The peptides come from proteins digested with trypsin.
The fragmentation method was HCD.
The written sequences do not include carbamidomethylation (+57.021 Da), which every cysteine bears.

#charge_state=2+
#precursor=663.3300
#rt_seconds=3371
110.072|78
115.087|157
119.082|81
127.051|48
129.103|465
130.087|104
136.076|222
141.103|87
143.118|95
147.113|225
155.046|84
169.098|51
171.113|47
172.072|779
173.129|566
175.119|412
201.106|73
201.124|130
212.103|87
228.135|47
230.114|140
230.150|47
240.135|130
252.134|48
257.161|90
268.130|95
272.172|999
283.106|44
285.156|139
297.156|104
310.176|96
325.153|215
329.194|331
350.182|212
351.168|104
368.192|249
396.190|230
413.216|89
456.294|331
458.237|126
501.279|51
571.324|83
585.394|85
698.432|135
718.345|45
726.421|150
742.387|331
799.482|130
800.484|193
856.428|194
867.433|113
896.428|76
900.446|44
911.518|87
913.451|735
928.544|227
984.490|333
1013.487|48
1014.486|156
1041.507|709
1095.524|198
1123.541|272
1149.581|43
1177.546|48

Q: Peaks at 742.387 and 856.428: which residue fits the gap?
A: The difference is 114.041, which corresponds to asparagine (N), residue mass 114.043.

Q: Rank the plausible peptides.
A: GNLGAGNGNLQ[Deamidated]GPR
Confidence: confident, 99%

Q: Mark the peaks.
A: y(2) at 272.172, b(2) at 172.072, y(9) at 913.451, y(11) at 1041.507, y(1) at 175.119, y(10) at 984.490, y(3) at 329.194, y(7) at 742.387, b(5)-NH3 at 396.190, b(4)-NH3 at 325.153, y(8) at 856.428, b(3) at 285.156, y(4) at 458.237, int(LG-CO) at 143.118, b(3)-NH3 at 268.130, a(3) at 257.161, b(5) at 413.216, b(2)-NH3 at 155.046, y(5) at 571.324, y(9)-NH3 at 896.428, int(NL) at 228.135, int(LG) at 171.113